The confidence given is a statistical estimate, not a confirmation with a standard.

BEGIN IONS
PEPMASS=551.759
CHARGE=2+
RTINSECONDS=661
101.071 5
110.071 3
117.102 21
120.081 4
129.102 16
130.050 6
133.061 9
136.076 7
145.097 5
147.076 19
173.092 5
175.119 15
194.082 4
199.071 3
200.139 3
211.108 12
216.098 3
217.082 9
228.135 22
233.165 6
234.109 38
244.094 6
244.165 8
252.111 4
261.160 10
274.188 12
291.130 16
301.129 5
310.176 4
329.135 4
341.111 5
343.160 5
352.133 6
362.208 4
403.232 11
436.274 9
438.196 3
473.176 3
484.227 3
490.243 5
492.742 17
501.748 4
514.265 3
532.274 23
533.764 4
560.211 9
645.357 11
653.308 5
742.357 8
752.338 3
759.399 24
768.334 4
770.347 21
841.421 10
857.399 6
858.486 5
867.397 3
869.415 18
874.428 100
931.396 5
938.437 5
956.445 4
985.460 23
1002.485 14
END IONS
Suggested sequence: YHGDSPLVSQ, fairly confident, 90%
Modified residues: none
Formula: C48H71N13O17
Monoisotopic mass: 1101.5091 Da
Share of listed intensity explained: 27%
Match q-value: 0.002
Neutral mass: 1101.503 Da
Termini: one end was not made by the enzyme
Order not shown by the fragments: Y1-H2, G3-D4
Ion assignments: 101.071 -> imm. Q, 110.071 -> imm. H, 130.050 -> y1-NH3, 136.076 -> imm. Y, 147.076 -> y1, 216.098 -> y2-H2O, 217.082 -> y2-NH3, 234.109 -> y2, 301.129 -> b2, 329.135 -> b6 2+, 473.176 -> b4, 560.211 -> b5, 742.357 -> a7, 752.338 -> b7-H2O, 770.347 -> b7, 841.421 -> a8, 869.415 -> b8, 938.437 -> b9-H2O, 956.445 -> b9

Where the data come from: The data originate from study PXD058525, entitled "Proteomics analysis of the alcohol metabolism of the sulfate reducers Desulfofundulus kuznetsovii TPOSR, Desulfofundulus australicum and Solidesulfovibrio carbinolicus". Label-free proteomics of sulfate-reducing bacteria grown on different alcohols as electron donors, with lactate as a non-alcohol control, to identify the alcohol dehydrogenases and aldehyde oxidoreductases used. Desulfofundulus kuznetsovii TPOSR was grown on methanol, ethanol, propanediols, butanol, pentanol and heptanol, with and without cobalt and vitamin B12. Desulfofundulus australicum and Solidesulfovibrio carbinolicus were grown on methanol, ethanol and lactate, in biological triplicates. Sample details: organism: Desulfofundulus kuznetsovii; strain: TPOSR; material: cells; genotype: wild type; treatment: electron donor: butanol; dose: 5 mM; medium: sulfate basal medium with cobalt and vitamin B12; time: mid-exponential phase; setting: 55 °C. Peptides were generated by digestion with trypsin. Which instrument and fragmentation? Orbitrap Exploris 480 and HCD.